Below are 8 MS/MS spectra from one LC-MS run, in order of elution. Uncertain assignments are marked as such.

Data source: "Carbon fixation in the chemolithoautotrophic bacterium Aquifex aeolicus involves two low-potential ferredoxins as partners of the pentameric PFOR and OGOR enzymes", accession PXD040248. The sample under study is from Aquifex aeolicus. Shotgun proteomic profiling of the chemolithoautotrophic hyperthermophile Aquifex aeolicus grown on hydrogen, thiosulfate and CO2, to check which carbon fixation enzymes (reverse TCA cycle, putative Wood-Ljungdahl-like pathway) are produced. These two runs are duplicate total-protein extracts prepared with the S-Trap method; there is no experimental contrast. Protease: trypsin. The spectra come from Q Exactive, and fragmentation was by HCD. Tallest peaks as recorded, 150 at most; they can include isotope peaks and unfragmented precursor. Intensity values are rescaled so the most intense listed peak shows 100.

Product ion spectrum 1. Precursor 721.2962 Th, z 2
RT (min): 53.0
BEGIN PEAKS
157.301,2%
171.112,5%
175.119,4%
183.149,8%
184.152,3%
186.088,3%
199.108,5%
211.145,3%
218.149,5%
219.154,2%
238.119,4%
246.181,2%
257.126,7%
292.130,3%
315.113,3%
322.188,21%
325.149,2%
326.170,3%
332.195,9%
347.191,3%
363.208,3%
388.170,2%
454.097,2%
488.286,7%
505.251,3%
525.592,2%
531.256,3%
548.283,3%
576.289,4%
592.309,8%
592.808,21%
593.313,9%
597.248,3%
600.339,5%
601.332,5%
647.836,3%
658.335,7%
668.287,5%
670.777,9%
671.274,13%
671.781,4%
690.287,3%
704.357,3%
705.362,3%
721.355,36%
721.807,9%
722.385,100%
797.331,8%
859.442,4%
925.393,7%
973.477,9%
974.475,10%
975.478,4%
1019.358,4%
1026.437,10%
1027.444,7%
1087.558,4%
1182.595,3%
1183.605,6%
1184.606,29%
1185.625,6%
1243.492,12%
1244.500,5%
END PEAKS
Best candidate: TPGC(cam)TQEAC(cam)DFR
P(correct): 99%
Mass error: +1.1 ppm; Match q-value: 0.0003; From protein: thioredoxin-dependent peroxiredoxin (aq_495, O66785); Species: Aquifex aeolicus; Cleavage: one end was not made by the enzyme; Residues whose order the peaks leave open: G3-C4, C9-D10
Annotation:
| m/z | ion |
|---|---|
| 171.11 | a2 |
| 175.12 | y1 |
| 199.11 | b2 |
| 238.12 | b3-H2O |
| 315.11 | internal-PGC(cam) |
| 322.19 | y2 |
| 597.25 | y4 |
| 668.29 | y5 |
| 670.78 | y11++ |
| 671.27 | y11++ 13C |
| 671.78 | y11++ 13C2 |
| 797.33 | y6 |
| 925.39 | y7 |
| 1026.44 | y8 |
| 1027.44 | y8 13C |
| 1243.49 | y10 |
| 1244.50 | y10 13C |

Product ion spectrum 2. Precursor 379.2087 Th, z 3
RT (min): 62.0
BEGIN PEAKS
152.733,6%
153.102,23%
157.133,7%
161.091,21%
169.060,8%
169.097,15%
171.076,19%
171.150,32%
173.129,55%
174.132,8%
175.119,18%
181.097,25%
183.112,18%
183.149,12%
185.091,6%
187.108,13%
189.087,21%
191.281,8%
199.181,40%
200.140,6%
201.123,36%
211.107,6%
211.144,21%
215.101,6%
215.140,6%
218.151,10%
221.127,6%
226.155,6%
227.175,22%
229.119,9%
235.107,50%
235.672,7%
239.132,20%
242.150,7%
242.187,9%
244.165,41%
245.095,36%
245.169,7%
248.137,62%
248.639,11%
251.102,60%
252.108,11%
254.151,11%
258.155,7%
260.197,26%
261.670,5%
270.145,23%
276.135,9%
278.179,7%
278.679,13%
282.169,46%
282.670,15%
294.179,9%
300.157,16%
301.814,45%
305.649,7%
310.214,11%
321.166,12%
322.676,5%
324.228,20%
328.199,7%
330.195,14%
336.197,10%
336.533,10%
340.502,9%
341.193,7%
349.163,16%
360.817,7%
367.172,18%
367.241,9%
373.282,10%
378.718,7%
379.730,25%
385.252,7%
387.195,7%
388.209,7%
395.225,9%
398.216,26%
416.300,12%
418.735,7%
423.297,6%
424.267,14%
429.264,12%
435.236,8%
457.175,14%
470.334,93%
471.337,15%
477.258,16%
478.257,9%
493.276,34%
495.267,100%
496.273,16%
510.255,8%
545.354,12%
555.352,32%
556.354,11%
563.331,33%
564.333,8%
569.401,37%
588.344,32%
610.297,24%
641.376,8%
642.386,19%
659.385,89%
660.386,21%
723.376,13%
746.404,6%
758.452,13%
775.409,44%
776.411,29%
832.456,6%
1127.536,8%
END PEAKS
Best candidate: EGILLDPGGHK
P(correct): 90%
Mass error: +0.8 ppm; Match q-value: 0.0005; From protein: Metallo-beta-lactamase domain-containing protein (aq_990, O67114); Species: Aquifex aeolicus; Cleavage: one end was not made by the enzyme; Residues whose order the peaks leave open: E1-I3, G9-K11
Annotation:
| m/z | ion |
|---|---|
| 169.06 | b2-H2O |
| 248.14 | y5++ |
| 248.64 | y5++ 13C |
| 300.16 | b3 |
| 305.65 | y6++ |
| 341.19 | y3 |
| 395.23 | b4-H2O |
| 398.22 | y4 |
| 418.74 | y8++ |
| 495.27 | y5 |
| 496.27 | y5 13C |
| 610.30 | y6 |
| 723.38 | y7 |

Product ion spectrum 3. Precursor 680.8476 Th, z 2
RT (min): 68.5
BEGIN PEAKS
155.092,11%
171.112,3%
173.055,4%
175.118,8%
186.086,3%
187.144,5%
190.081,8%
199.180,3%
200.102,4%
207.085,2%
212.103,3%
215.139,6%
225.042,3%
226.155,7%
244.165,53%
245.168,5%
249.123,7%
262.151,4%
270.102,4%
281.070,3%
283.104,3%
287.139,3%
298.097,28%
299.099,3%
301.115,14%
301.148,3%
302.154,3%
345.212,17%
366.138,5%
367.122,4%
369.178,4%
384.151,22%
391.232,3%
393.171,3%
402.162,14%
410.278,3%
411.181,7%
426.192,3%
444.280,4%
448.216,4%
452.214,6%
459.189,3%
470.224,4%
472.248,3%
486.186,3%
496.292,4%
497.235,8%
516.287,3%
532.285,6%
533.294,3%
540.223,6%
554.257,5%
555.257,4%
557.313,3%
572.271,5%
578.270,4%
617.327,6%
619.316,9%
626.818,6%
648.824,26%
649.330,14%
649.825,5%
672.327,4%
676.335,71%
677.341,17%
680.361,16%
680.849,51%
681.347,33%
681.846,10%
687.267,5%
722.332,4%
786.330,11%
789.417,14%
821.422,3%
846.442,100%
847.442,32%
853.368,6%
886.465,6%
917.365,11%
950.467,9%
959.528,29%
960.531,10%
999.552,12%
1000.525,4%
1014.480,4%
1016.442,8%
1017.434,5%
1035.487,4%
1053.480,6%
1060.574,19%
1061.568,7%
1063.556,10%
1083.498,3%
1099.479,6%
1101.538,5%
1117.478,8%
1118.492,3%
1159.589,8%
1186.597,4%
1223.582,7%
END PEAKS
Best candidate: N(deam)GQTLGIGSGNVSR
P(correct): 99%
Mass error: +4.7 ppm; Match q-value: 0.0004; From protein: Bifunctional purine biosynthesis protein PurH (purH, O67775); Species: Aquifex aeolicus; Residues whose order the peaks leave open: N1-G2, G10-V12
Annotation:
| m/z | ion |
|---|---|
| 171.11 | internal-LG |
| 173.06 | b2 |
| 175.12 | y1 |
| 186.09 | internal-GQ |
| 187.14 | internal-TL-CO |
| 215.14 | internal-TL |
| 262.15 | y2 |
| 283.10 | b3-H2O |
| 301.12 | b3 |
| 301.15 | internal-NVS |
| 384.15 | b4-H2O |
| 402.16 | b4 |
| 497.24 | b5-H2O |
| 532.29 | y5 |
| 554.26 | b6-H2O |
| 555.26 | b6-H2O 13C |
| 572.27 | b6 |
| 619.32 | y6 |
| 672.33 | prec-NH3++ |
| 676.34 | y7 |
| 677.34 | y7 13C |
| 680.85 | prec++ |
| 681.35 | prec++ 13C |
| 681.85 | prec++ 13C2 |
| 789.42 | y8 |
| 846.44 | y9 |
| 847.44 | y9 13C |
| 959.53 | y10 |
| 960.53 | y10 13C |
| 1060.57 | y11 |
| 1061.57 | y11 13C |

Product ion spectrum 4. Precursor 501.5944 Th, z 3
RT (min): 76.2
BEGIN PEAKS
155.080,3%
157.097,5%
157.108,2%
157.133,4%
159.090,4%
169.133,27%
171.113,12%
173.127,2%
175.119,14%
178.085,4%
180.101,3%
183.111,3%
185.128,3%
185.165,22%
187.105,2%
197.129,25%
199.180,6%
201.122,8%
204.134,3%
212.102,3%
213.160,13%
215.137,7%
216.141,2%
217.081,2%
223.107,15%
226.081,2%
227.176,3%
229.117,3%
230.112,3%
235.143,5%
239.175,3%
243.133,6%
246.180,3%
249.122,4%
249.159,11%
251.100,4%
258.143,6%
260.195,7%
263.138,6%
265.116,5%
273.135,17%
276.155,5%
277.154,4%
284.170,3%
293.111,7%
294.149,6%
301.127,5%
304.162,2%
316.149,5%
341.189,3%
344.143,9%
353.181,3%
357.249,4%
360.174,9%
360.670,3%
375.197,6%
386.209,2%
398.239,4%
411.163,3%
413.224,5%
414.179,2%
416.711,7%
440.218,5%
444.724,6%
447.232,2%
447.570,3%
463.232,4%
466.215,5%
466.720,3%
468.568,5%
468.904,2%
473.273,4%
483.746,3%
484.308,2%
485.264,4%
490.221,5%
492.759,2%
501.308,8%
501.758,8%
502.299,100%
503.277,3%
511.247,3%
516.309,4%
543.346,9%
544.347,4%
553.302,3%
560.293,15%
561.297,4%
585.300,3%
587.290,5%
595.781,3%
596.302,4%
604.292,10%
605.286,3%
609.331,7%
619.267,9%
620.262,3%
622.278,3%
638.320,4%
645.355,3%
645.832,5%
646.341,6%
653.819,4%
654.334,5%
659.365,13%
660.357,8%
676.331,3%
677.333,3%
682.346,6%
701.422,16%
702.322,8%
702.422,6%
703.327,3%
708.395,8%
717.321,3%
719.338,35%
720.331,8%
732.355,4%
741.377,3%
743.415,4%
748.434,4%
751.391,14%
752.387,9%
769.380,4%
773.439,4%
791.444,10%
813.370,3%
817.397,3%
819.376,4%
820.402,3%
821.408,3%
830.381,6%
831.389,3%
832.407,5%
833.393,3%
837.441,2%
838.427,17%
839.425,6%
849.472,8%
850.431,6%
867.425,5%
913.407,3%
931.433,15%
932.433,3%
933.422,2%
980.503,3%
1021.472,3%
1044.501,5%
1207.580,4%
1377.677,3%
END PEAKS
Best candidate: VPVYITQDM(ox)VGHK
P(correct): 99%
Mass error: +1.0 ppm; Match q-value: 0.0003; From protein: Small ribosomal subunit protein uS19 (rpsS, O66435); Species: Aquifex aeolicus; Cleavage: one end was not made by the enzyme; Residues whose order the peaks leave open: M9-V10, H12-K13
Annotation:
| m/z | ion |
|---|---|
| 169.13 | a2 |
| 197.13 | b2 |
| 284.17 | y2 |
| 294.15 | y5++ |
| 341.19 | y3 |
| 466.22 | y8++ |
| 466.72 | y8++ 13C |
| 468.57 | y12+++ |
| 468.90 | y12+++ 13C |
| 587.29 | y5 |
| 595.78 | y10-NH3++ |
| 604.29 | y10++ |
| 638.32 | y6-CH4SO |
| 653.82 | y11++ |
| 702.32 | y6 |
| 703.33 | y6 13C |
| 830.38 | y7 |
| 831.39 | y7 13C |
| 867.43 | y8-CH4SO |
| 913.41 | y8-H2O |
| 931.43 | y8 |
| 932.43 | y8 13C |
| 1044.50 | y9 |
| 1207.58 | y10 |

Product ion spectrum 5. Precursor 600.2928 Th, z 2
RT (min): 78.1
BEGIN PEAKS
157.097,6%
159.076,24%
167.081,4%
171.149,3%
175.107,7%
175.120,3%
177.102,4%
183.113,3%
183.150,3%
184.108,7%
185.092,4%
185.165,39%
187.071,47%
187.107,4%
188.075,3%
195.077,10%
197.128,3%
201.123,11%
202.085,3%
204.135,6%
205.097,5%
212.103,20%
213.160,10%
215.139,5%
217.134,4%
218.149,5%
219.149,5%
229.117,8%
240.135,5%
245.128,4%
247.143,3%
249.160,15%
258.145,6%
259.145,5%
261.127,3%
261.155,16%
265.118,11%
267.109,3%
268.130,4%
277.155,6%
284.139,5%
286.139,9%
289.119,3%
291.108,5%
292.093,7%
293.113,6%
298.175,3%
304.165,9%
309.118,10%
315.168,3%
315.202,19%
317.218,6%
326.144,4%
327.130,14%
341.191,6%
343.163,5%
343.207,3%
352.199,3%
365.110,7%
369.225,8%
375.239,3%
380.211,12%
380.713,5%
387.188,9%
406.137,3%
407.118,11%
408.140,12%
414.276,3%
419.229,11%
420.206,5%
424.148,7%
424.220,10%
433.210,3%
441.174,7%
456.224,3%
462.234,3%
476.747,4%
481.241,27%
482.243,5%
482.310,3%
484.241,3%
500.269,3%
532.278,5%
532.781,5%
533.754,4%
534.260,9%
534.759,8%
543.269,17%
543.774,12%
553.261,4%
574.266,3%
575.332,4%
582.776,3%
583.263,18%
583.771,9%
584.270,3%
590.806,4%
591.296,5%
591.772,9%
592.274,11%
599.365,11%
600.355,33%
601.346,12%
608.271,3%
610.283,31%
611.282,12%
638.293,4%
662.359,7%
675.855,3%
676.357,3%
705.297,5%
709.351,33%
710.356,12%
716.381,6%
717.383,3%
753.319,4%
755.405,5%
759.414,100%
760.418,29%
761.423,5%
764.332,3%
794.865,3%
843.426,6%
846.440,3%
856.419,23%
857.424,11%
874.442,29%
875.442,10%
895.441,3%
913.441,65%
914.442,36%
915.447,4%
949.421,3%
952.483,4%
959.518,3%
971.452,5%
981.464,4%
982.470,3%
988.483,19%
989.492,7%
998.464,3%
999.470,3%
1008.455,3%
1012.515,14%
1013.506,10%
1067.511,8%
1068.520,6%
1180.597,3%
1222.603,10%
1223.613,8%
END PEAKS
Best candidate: GEVGFVEGYGGK isolated at M+1
P(correct): 99%
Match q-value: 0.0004; From protein: Outer membrane protein assembly factor BamA (omp, O67326); Species: Aquifex aeolicus; Residues whose order the peaks leave open: G1-E2, G11-K12
Annotation:
| m/z | ion |
|---|---|
| 159.08 | a2 |
| 187.07 | b2 |
| 187.11 | y2-NH3 |
| 188.08 | b2 13C |
| 204.14 | y2 |
| 258.15 | a3 |
| 261.16 | y3 |
| 268.13 | b3-H2O |
| 286.14 | b3 |
| 304.17 | internal-VGF |
| 315.17 | a4 |
| 343.16 | b4 |
| 424.22 | y4 |
| 433.21 | internal-EVGF |
| 481.24 | y5 |
| 482.24 | y5 13C |
| 592.27 | y6-H2O |
| 610.28 | y6 |
| 611.28 | y6 13C |
| 709.35 | y7 |
| 710.36 | y7 13C |
| 856.42 | y8 |
| 857.42 | y8 13C |
| 913.44 | y9 |
| 914.44 | y9 13C |
| 915.45 | y9 13C2 |
| 1012.52 | y10 |

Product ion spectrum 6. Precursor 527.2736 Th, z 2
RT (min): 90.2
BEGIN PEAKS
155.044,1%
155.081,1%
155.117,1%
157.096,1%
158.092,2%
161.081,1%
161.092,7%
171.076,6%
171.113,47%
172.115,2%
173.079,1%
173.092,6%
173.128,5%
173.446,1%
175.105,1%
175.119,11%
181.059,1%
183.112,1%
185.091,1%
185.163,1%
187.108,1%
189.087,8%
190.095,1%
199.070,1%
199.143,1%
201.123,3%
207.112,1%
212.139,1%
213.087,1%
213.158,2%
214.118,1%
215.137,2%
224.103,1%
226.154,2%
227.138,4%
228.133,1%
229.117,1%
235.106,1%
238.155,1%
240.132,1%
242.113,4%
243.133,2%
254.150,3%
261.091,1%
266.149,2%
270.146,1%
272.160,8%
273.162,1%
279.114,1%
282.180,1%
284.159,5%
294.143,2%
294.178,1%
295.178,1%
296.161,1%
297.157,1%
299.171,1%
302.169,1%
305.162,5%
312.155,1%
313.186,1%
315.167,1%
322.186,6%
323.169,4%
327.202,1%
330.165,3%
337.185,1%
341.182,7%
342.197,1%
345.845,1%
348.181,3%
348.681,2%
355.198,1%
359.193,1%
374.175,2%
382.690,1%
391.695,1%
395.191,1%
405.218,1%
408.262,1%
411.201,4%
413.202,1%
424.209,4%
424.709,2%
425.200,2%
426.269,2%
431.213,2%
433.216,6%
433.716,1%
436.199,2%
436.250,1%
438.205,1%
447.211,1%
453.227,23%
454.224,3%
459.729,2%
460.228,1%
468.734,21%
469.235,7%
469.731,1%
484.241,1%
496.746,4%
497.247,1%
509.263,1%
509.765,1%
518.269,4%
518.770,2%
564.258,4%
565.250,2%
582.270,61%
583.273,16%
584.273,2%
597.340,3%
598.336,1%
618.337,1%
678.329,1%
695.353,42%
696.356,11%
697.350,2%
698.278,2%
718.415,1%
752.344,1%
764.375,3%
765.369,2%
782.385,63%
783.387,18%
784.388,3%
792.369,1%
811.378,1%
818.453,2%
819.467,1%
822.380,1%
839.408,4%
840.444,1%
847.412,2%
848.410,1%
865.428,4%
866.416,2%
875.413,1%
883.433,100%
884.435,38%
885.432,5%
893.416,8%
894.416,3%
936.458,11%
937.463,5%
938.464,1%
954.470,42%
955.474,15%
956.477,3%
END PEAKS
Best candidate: VATSIEMFR
P(correct): 99%
Mass error: +0.2 ppm; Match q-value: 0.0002; From protein: Elongation factor Tu (tufA, O66429); Species: Aquifex aeolicus; Cleavage: one end was not made by the enzyme; Residues whose order the peaks leave open: none
Annotation:
| m/z | ion |
|---|---|
| 155.08 | internal-AT-H2O |
| 158.09 | y1-NH3 |
| 161.09 | internal-TS-CO |
| 171.08 | internal-TS-H2O |
| 171.11 | b2 |
| 172.12 | b2 13C |
| 173.09 | internal-AT |
| 173.13 | internal-SI-CO |
| 175.12 | y1 |
| 183.11 | internal-SI-H2O |
| 189.09 | internal-TS |
| 201.12 | internal-SI |
| 215.14 | internal-IE-CO |
| 243.13 | internal-IE |
| 254.15 | b3-H2O |
| 261.09 | internal-EM |
| 272.16 | b3 |
| 273.16 | b3 13C |
| 279.11 | internal-MF |
| 284.16 | internal-TSI-H2O |
| 302.17 | internal-TSI |
| 305.16 | y2-NH3 |
| 312.16 | internal-SIE-H2O |
| 322.19 | y2 |
| 330.17 | internal-SIE |
| 341.18 | b4-H2O |
| 348.18 | y5++ |
| 348.68 | y5++ 13C |
| 359.19 | b4 |
| 374.18 | internal-IEM |
| 382.69 | y6-H2O++ |
| 391.70 | y6++ |
| 431.21 | internal-TSIE |
| 433.22 | y7-H2O++ |
| 433.72 | y7-H2O++ 13C |
| 436.20 | y3-NH3 |
| 453.23 | y3 |
| 468.73 | y8-H2O++ |
| 469.24 | y8-H2O++ 13C |
| 518.27 | prec-H2O++ |
| 518.77 | prec-H2O++ 13C |
| 564.26 | y4-H2O |
| 582.27 | y4 |
| 583.27 | y4 13C |
| 584.27 | y4 13C2 |
| 678.33 | y5-NH3 |
| 695.35 | y5 |
| 696.36 | y5 13C |
| 764.38 | y6-H2O |
| 782.39 | y6 |
| 783.39 | y6 13C |
| 784.39 | y6 13C2 |
| 865.43 | y7-H2O |
| 883.43 | y7 |
| 884.44 | y7 13C |
| 885.43 | y7 13C2 |
| 936.46 | y8-H2O |
| 937.46 | y8-H2O 13C |
| 938.46 | y8-H2O 13C2 |
| 954.47 | y8 |
| 955.47 | y8 13C |
| 956.48 | y8 13C2 |

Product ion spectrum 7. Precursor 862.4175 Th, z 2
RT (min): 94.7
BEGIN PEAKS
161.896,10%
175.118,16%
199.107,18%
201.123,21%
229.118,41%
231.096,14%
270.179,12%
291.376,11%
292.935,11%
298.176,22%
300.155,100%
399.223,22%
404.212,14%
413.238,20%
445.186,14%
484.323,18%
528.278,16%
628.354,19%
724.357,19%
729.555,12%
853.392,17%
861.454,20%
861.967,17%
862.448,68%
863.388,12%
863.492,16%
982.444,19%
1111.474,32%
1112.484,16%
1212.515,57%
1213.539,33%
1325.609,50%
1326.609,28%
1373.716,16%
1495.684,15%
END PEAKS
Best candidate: VEAVLTEEEGEEVYK
P(correct): 99%
Mass error: +0.3 ppm; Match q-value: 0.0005; From protein: Lysine--tRNA ligase (lysS, O67258); Species: Aquifex aeolicus; Cleavage: one end was not made by the enzyme; Residues whose order the peaks leave open: V1-E2, G10-K15
Annotation:
| m/z | ion |
|---|---|
| 201.12 | a2 |
| 229.12 | b2 |
| 231.10 | internal-TE |
| 300.16 | b3 |
| 399.22 | b4 |
| 413.24 | internal-EAVL |
| 724.36 | y6 |
| 853.39 | y7 |
| 982.44 | y8 |
| 1111.47 | y9 |
| 1112.48 | y9 13C |
| 1212.52 | y10 |
| 1325.61 | y11 |
| 1326.61 | y11 13C |

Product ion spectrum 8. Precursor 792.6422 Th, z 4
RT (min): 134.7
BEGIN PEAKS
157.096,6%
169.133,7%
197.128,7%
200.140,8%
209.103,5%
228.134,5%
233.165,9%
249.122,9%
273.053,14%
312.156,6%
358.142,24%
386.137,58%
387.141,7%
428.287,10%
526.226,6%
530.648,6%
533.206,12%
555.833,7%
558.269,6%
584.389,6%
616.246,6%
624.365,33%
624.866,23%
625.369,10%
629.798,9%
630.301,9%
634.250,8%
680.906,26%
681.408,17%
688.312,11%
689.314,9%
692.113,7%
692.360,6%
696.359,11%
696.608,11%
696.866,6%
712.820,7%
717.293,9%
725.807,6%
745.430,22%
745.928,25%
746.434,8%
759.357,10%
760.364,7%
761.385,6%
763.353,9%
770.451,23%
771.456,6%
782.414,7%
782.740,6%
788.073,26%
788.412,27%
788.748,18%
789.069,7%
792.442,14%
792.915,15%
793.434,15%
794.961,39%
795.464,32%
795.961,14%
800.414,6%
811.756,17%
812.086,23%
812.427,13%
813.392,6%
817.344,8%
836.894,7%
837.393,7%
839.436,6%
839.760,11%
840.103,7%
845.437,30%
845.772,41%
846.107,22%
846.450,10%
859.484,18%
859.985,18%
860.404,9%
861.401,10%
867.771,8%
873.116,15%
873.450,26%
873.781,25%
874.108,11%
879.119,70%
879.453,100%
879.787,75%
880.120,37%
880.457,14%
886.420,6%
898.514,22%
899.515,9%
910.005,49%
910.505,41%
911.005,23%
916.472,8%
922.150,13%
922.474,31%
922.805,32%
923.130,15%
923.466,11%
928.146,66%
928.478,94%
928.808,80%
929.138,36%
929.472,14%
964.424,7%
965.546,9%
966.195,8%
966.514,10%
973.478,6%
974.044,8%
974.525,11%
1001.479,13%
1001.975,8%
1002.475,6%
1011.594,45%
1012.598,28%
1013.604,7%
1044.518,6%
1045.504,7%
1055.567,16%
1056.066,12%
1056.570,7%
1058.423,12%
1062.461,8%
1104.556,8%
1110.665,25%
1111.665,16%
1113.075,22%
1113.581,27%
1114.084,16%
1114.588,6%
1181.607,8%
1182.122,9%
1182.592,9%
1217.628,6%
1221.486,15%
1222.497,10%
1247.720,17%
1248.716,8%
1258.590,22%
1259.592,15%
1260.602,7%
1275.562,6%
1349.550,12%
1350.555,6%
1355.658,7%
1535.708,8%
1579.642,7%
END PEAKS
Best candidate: C(pyrocam)EIFTTAHDYQTEVEIHVLQGERPLAK
P(correct): 75%
Annotation:
| m/z | ion |
|---|---|
| 200.14 | y2-H2O |
| 209.10 | internal-AH |
| 249.12 | internal-FT |
| 273.05 | b2 |
| 358.14 | a3 |
| 386.14 | b3 |
| 387.14 | b3 13C |
| 428.29 | y4 |
| 533.21 | b4 |
| 555.83 | y10++ |
| 584.39 | y5 |
| 616.25 | b5-H2O |
| 624.37 | y11++ |
| 624.87 | y11++ 13C |
| 625.37 | y11++ 13C2 |
| 634.25 | b5 |
| 680.91 | y12++ |
| 681.41 | y12++ 13C |
| 696.36 | y24++++ |
| 696.61 | y24++++ 13C |
| 717.29 | b6-H2O |
| 725.81 | b12++ |
| 745.43 | y13++ |
| 745.93 | y13++ 13C |
| 746.43 | y13++ 13C2 |
| 770.45 | y7 |
| 771.46 | y7 13C |
| 788.07 | y20+++ |
| 788.41 | y20+++ 13C |
| 788.75 | y20+++ 13C2 |
| 794.96 | y14++ |
| 795.46 | y14++ 13C |
| 795.96 | y14++ 13C2 |
| 811.76 | y21+++ |
| 812.09 | y21+++ 13C |
| 812.43 | y21+++ 13C2 |
| 845.44 | y22+++ |
| 845.77 | y22+++ 13C |
| 846.11 | y22+++ 13C2 |
| 859.48 | y15++ |
| 859.99 | y15++ 13C |
| 879.12 | y23+++ |
| 879.45 | y23+++ 13C |
| 879.79 | y23+++ 13C2 |
| 880.12 | y23+++ 13C3 |
| 898.51 | y8 |
| 899.52 | y8 13C |
| 910.01 | y16++ |
| 910.51 | y16++ 13C |
| 911.01 | y16++ 13C2 |
| 928.15 | y24+++ |
| 928.48 | y24+++ 13C |
| 928.81 | y24+++ 13C2 |
| 929.14 | y24+++ 13C3 |
| 974.04 | y17++ |
| 1011.59 | y9 |
| 1012.60 | y9 13C |
| 1013.60 | y9 13C2 |
| 1055.57 | y18++ |
| 1056.07 | y18++ 13C |
| 1056.57 | y18++ 13C2 |
| 1058.42 | b9 |
| 1104.56 | y19-NH3++ |
| 1110.67 | y10 |
| 1111.67 | y10 13C |
| 1113.08 | y19++ |
| 1113.58 | y19++ 13C |
| 1114.08 | y19++ 13C2 |
| 1114.59 | y19++ 13C3 |
| 1181.61 | y20++ |
| 1221.49 | b10 |
| 1222.50 | b10 13C |
| 1247.72 | y11 |
| 1248.72 | y11 13C |
| 1349.55 | b11 |
| 1350.56 | b11 13C |
| 1579.64 | b13 |